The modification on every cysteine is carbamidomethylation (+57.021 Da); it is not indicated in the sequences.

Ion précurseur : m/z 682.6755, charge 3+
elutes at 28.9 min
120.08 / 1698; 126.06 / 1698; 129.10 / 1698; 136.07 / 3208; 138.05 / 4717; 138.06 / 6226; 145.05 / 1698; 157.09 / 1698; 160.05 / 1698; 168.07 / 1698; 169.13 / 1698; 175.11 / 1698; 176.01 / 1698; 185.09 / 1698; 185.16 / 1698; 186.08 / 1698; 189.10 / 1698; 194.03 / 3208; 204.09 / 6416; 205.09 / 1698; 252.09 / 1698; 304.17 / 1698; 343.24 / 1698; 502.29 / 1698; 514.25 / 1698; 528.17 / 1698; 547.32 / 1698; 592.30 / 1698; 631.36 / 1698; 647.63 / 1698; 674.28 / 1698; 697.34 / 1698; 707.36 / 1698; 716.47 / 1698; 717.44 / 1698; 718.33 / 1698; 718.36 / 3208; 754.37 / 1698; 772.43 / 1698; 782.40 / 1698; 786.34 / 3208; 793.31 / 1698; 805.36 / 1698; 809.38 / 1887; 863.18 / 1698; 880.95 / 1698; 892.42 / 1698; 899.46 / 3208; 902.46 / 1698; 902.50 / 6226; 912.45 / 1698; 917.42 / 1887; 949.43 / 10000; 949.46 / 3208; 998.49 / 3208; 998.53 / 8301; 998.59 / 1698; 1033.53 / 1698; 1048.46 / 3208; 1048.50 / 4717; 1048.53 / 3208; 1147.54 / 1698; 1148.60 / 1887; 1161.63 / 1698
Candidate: LVM[Oxidation]GMHTLVVGSSSEQQAR (50%) / LVMGM[Oxidation]HTLVVGSSSEQQAR (45%)
Positional isomers that this scan does not fully resolve.
Assigned peaks (best match):
185.16,a2
502.29,y4
718.33,y6
786.34,b7
805.36,y7
892.42,y8
899.46,b8
917.42,y17^2+
949.43,y9
998.53,b9
1048.50,y10
1147.54,y11

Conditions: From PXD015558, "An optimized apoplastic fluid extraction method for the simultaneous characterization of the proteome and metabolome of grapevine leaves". Taxon: Vitis vinifera. Recorded for this sample: material: leaf apoplastic fluid; extract: apoplastic proteins, methanol/ammonium acetate precipitated, in-gel trypsin digest. Protein digestion was performed with trypsin. Data were collected on TripleTOF 6600.